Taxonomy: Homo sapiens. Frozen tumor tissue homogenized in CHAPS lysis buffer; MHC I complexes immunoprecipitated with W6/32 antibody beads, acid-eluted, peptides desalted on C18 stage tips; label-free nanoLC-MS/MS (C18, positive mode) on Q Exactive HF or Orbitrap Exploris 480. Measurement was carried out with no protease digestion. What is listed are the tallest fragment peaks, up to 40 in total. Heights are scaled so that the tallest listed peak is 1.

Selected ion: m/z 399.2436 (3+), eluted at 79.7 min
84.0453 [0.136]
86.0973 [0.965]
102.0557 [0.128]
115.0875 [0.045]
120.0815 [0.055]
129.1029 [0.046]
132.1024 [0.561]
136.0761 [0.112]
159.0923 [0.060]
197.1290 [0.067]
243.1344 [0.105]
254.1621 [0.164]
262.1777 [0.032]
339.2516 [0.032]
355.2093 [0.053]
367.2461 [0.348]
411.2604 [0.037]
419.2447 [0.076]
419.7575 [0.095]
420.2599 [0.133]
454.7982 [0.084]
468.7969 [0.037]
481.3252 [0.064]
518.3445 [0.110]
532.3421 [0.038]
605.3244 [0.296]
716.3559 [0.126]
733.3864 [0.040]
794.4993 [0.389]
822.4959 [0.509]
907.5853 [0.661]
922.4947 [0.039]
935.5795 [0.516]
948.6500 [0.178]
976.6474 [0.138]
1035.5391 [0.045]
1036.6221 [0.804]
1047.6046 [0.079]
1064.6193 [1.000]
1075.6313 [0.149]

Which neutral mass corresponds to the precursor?
The value is 1194.709 Da, the product of (m/z − 1.00728) and 3.

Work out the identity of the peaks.
- 132.10: y1+ +L
- 254.16: b2+ +RP
- 367.25: b3+ +L
- 262.18: b4++ +R
- 355.21: b6++ +EG
- 822.50: b7+ +I
- 935.58: b8+ +L
- 1064.62: b9+ +E
- 243.13: y2-H2O+
- 1047.60: b9-NH3+
- 339.25: a3+
- 794.50: a7+
- 907.59: a8+
- 1036.62: a9+
- 84.05: Imm-E-H2O
- 86.10: Imm-L/I
- 102.06: Imm-E

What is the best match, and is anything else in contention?
RPLREGILEL - high, 99%